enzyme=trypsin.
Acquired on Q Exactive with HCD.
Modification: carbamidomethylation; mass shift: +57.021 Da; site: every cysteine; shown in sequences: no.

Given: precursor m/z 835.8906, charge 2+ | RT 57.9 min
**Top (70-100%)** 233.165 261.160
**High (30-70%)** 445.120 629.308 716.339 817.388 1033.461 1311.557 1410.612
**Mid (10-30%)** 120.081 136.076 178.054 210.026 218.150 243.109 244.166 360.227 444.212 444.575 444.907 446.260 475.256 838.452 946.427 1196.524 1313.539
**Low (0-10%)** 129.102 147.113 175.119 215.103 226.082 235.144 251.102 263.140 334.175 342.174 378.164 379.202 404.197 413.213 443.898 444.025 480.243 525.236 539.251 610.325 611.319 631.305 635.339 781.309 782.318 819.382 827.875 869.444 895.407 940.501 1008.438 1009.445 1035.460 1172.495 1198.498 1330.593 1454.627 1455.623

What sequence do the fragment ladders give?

The precursor at m/z 835.8906, charge 2+, has a neutral mass of 1669.767 Da.

y series, read from the C-terminus, beginning at water plus a proton (19.018):
y1 147.113: +128.095 = K
y2 244.166: +97.053 = P
y3 404.197: +160.031 = C(+57.02)
y5 629.308: +225.111 = a gap that fits P + Q (order open)
y6 716.339: +87.031 = S
y7 817.388: +101.049 = T
y8 946.427: +129.039 = E
y9 1033.461: +87.034 = S
y10 1196.524: +163.063 = Y
y11 1311.557: +115.033 = D
y12 1410.612: +99.055 = V
What remains between the final y ion and the whole peptide (MH+)? 260.16 = a gap that fits F + L/I (order open)

The b-ion series, read from the N-terminus, with a start of 1.007 (one proton):
b2 261.160: +260.153 = a gap that fits F + L/I (order open)
b3 360.227: +99.067 = V
b4 475.256: +115.029 = D

Putting the steps together: (260.153 Da)VDYSETS(225.111 Da)CPK. This is not a full sequence.

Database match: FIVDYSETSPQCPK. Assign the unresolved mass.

Gap 260.153 -> FI (260.152)
Gap 225.111 -> PQ (225.111)
Its calculated mass is 1669.766 Da, and the precursor gives 1669.767.

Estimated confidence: 99%
Peak assignments: immonium F at 120.081, y1-H2O at 129.102, immonium Y at 136.076, y1 at 147.113, int VD at 215.103, a2 at 233.165, y2 at 244.166, int YS at 251.102, b2 at 261.160, b3 at 360.227, int VDY at 378.164, y3 at 404.197, b4 at 475.256, y5 at 629.308, y6 at 716.339, y7 at 817.388, y8 at 946.427, y9 at 1033.461, y10 at 1196.524, y11 at 1311.557, y12 at 1410.612